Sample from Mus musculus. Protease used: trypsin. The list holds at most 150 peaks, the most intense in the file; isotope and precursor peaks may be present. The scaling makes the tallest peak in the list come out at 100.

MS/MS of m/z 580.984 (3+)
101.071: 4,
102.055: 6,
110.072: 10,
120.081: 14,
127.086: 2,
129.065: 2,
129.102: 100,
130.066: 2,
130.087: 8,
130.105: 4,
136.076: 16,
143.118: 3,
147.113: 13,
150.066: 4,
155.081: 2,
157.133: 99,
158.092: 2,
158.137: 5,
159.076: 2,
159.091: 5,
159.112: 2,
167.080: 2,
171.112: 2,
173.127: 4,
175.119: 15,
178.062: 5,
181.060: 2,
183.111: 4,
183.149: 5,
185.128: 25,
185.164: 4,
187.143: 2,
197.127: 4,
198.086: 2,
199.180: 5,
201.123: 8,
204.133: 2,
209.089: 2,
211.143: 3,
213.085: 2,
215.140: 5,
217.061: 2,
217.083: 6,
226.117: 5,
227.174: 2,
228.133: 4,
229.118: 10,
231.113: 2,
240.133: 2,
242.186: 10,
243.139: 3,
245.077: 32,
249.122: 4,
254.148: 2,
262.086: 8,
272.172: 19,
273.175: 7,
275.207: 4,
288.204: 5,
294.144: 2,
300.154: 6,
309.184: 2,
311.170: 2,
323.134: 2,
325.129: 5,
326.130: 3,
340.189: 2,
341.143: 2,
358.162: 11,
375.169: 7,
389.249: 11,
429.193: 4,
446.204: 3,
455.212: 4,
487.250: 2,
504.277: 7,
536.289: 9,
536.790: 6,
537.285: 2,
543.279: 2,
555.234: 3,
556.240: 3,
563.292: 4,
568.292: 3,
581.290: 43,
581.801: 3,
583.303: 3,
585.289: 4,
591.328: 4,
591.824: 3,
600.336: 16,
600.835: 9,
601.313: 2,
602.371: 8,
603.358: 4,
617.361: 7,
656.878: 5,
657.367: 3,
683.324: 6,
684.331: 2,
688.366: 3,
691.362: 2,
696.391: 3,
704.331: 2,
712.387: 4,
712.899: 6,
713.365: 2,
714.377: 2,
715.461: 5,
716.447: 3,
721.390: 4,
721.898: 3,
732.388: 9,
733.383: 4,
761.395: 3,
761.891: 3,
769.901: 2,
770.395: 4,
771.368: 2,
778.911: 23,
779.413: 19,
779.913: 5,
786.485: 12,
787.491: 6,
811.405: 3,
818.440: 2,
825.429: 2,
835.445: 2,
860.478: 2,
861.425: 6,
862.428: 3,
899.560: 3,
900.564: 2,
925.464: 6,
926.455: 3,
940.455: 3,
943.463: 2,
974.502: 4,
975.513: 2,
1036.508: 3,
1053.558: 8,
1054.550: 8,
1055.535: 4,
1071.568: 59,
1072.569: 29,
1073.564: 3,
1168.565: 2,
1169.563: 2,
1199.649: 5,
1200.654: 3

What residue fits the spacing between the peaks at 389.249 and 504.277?
That is a gap of 115.028, so it matches aspartate (D) (residue mass 115.027).

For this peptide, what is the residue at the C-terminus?
Lysine, i.e. K.

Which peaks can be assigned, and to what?
147.113 = y(1), 275.207 = y(2), 389.249 = y(3), 504.277 = y(4), 617.361 = y(5), 309.184 = y(5)++, 732.388 = y(6), 861.425 = y(7), 974.502 = y(8), 1071.568 = y(9), 536.289 = y(9)++, 1199.649 = y(10), 600.336 = y(10)++, 656.878 = y(11)++, 721.390 = y(12)++, 778.911 = y(13)++, 835.445 = y(14)++, 185.128 = b(2), 300.154 = b(3), 429.193 = b(4), 129.102 = y(1)-H2O, 130.087 = y(1)-NH3, 487.250 = y(4)-NH3, 1053.558 = y(9)-H2O, 1054.550 = y(9)-NH3, 591.328 = y(10)-H2O++, 712.387 = y(12)-H2O++, 769.901 = y(13)-H2O++, 770.395 = y(13)-NH3++, 157.133 = a(2), 183.149 = internal-PL-CO, 201.123 = internal-LD-CO, 211.143 = internal-PL, 217.083 = internal-DE-CO, 229.118 = internal-LD, 242.186 = internal-IK, 245.077 = internal-DE, 358.162 = internal-LDE, 455.212 = internal-PLED, 683.324 = internal-PLEDLD, 102.055 = imm. E, 130.105 = y(1)-H2O isotope, 158.137 = a(2) isotope, 536.790 = y(9)++ isotope, 600.835 = y(10)++ isotope, 684.331 = internal-PLEDLD isotope, 721.898 = y(12)++ isotope, 779.413 = y(13)++ isotope, 779.913 = y(13)++ 2nd isotope, 862.428 = y(7) isotope, 975.513 = y(8) isotope, 1072.569 = y(9) isotope, 1073.564 = y(9) 2nd isotope, 1200.654 = y(10) isotope

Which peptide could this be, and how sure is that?
ALDEIKPLEDLDNKK
Confidence in the match: 0.99

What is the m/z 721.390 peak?
m/z 721.390 corresponds to y(12)++, i.e. the last 12 residues (EIKPLEDLDNKK), charge 2+.

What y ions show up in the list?
y1, y2, y3, y4, y5, y6, y7, y8, y9, y10, y11, y12, y13 and y14.

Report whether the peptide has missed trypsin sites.
Missed after K14; count 1.